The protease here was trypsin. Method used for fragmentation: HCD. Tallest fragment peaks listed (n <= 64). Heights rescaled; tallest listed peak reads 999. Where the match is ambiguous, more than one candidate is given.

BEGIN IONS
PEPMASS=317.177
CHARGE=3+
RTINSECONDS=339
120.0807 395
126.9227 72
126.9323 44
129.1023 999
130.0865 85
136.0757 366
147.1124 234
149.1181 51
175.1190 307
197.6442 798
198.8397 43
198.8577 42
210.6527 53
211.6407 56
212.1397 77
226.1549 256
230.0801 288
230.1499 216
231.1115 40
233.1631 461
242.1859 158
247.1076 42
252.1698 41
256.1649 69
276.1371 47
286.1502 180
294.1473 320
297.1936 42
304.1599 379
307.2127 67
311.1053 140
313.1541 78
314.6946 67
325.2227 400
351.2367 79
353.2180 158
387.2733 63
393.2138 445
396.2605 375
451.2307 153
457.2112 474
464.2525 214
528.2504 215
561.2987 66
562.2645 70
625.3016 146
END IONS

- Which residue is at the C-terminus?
  The residue is lysine (K).

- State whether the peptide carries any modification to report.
  Yes. Modification(s): oxidation on M7.

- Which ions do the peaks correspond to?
  147.1124 y1 +K; 294.1473 y2 +M[Oxidation]; 457.2112 y3 +Y; 528.2504 y4 +A; 625.3016 y5 +P; 313.1541 y5 2+; 226.1549 b2 +PK; 325.2227 b3 +V; 211.6407 b4 2+ +P; 129.1023 y1-H2O; 130.0865 y1-NH3; 230.1499 y2-CH4SO; 276.1371 y2-H2O; 393.2138 y3-CH4SO; 464.2525 y4-CH4SO; 561.2987 y5-CH4SO; 307.2127 b3-H2O; 396.2605 internal KVPA; 136.0757 immonium Y

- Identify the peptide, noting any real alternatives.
  PKVPAYM[Oxidation]K
Confidence: 0.99

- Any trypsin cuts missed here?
  Cleavage was missed after K2, for a total of 1.